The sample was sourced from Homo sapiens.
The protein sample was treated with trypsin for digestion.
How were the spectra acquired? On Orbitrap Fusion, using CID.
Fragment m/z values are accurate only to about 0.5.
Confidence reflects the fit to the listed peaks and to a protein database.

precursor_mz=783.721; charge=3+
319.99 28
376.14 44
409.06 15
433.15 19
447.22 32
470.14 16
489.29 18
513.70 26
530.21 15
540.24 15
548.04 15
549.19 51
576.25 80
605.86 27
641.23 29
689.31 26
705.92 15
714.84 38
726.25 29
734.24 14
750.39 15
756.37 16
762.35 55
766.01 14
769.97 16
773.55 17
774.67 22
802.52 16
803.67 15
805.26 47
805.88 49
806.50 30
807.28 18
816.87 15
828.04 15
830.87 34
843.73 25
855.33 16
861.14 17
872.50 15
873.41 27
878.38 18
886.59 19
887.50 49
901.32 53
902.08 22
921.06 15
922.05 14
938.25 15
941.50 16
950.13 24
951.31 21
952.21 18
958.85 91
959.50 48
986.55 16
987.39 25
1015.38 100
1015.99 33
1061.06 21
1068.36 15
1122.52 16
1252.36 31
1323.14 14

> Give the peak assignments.
b3 (319.99), y1 (376.14), b4 (433.15), y2 (447.22), y7^2 (513.70), b5 (548.04), y8^2 (549.19), y3 (576.25), y9^2 (605.86), y10^2 (641.23), y4 (689.31), b13^2 or y11-18^2 (705.92), y11^2 (714.84), b14^2 (774.67), y5 (802.52), b15^2 (830.87), y13^2 (843.73), b16-18^2 (878.38), b16^2 (887.50), y14^2 (901.32), y15^2 (958.85), b18^2 (987.39), y16^2 (1015.38), b9 (1068.36), b11 (1252.36)

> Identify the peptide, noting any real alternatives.
DGM[Oxidation]LDDEEFALASHLIEAK[TMT6plex]
ID confidence: 99%
Also possible: none

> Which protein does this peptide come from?
EH domain-containing protein 2 (EHD2, Q9NZN4), residues 498 to 516.

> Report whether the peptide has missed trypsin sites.
No, none.